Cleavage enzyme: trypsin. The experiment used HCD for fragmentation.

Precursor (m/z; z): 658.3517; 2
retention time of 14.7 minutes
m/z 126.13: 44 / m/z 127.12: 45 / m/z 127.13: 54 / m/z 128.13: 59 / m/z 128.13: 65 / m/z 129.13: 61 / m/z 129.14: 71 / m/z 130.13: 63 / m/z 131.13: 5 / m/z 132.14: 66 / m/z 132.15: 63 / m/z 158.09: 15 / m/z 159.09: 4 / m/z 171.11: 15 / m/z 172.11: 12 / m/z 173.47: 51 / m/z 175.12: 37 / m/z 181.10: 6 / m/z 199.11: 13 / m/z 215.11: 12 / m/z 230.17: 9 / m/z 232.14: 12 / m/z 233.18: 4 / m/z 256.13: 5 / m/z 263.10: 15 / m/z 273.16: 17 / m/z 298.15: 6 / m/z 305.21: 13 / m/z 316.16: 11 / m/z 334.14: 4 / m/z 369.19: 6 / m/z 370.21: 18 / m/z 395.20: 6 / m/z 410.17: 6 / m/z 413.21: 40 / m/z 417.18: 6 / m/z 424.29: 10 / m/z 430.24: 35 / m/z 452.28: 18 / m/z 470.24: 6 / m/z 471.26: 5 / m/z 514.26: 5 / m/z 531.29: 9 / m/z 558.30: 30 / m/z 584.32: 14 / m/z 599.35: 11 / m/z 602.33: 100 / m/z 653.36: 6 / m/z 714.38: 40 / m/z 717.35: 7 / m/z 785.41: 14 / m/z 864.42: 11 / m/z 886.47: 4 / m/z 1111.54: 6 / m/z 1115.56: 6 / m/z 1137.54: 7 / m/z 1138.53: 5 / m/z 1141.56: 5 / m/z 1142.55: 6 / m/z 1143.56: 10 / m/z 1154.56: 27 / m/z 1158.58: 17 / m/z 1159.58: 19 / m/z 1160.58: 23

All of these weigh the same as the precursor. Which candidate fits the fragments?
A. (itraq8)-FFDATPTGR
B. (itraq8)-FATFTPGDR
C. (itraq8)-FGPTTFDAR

The answer is A, (itraq8)-FFDATPTGR.

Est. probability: 99%
Annotation: y1-NH3 at 158.09 | y1 at 175.12 | y2-NH3 at 215.11 | y2 at 232.14 | int PTG at 256.13 | cleaved tag at 305.21 | y3-NH3 at 316.16 | int FDA at 334.14 | y4-NH3 at 413.21 | a1 at 424.29 | y4 at 430.24 | b1 at 452.28 | y5-NH3 at 514.26 | y5 at 531.29 | y6-H2O at 584.32 | b2 at 599.35 | y6 at 602.33 | b3 at 714.38 | y7 at 717.35 | b4 at 785.41 | y8 at 864.42 | b5 at 886.47